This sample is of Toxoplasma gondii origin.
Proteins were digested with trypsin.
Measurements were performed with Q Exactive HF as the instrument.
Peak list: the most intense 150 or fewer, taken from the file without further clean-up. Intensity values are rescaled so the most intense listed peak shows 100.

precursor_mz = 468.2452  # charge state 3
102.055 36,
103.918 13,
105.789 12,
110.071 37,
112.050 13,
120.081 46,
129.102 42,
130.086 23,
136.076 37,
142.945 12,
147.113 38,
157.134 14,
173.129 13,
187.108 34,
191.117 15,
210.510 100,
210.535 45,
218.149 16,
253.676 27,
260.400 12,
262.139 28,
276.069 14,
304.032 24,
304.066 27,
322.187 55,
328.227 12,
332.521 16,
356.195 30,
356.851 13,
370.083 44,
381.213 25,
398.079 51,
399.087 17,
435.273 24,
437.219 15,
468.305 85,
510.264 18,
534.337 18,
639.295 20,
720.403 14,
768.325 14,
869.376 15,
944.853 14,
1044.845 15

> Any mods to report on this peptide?
No, none.

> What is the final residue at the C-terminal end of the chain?
Residue: lysine (K).

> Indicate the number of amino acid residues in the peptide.
12 amino acid residues.

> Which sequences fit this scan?
LAHLVTEEEYAK
Match probability: 0.99
Other candidates: none in contention

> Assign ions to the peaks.
322.187: b3+
129.102: y1-H2O+
147.113: y1+
110.071: imm(H)
136.076: imm(Y)
102.055: imm(E)
381.213: y3+
435.273: b4+
130.086: y1-NH3+
639.295: y5+
510.264: y4+
534.337: b5+
218.149: y2+
869.376: y7+
157.134: a2+
768.325: y6+